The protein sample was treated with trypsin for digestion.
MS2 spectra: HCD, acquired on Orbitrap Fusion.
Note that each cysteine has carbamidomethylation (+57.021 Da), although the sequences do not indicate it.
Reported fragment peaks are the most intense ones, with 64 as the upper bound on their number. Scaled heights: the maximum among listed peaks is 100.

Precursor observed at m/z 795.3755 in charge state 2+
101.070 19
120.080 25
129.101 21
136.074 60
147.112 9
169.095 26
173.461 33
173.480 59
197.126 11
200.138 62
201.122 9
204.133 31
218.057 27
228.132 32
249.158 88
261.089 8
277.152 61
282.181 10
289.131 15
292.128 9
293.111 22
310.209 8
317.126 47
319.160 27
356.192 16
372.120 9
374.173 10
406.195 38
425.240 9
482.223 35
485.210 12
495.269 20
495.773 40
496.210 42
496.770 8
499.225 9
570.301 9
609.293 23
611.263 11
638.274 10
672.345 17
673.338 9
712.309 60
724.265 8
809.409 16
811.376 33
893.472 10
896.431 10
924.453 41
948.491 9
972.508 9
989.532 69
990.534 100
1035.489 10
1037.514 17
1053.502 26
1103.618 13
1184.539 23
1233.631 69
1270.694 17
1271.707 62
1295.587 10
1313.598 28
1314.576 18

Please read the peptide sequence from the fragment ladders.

A neutral mass of 1588.736 Da follows from the precursor at m/z 795.3755 with charge 2+.

y series from the C-terminal end, starting value H2O + H+ (19.018):
y1 147.112: +128.094 = K
y2 204.133: +57.021 = G
y3 319.160: +115.027 = a gap consistent with D
y4 482.223: +163.063 = Y
y5 611.263: +129.040 = E
y6 712.309: +101.046 = T
y7 811.376: +99.067 = V
y8 924.453: +113.077 = L/I
y9 1053.502: +129.049 = E
y10 1184.539: +131.037 = M
Mass difference, last y ion to MH+: 405.20 = a stretch of undetermined residues

Starting from a proton (1.007), the b series reads from the N-terminus:
b2 277.152: +276.145 = maybe L/I + Y; order not shown
b3 406.195: +129.043 = E

Putting the steps together: {276.145}EMELVTEY{115.027}GK. This is not a full sequence. I and L are not distinguished.

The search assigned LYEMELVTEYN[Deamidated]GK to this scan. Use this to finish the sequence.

The gap of 276.145 is LY, calculated 276.147.
The gap of 115.027 is N[Deamidated], calculated 115.027.
Peptide mass: 1588.733 Da (calculated).

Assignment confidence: 0.99
Peak assignments: 147.112: y_1, 204.133: y_2, 319.160: y_3, 482.223: y_4, 611.263: y_5, 712.309: y_6, 811.376: y_7, 924.453: y_8, 1053.502: y_9, 1184.539: y_10, 277.152: b_2, 406.195: b_3, 129.101: y_1-18, 1035.489: y_9-18, 249.158: a_2, 374.173: int. MEL, 136.074: imm Y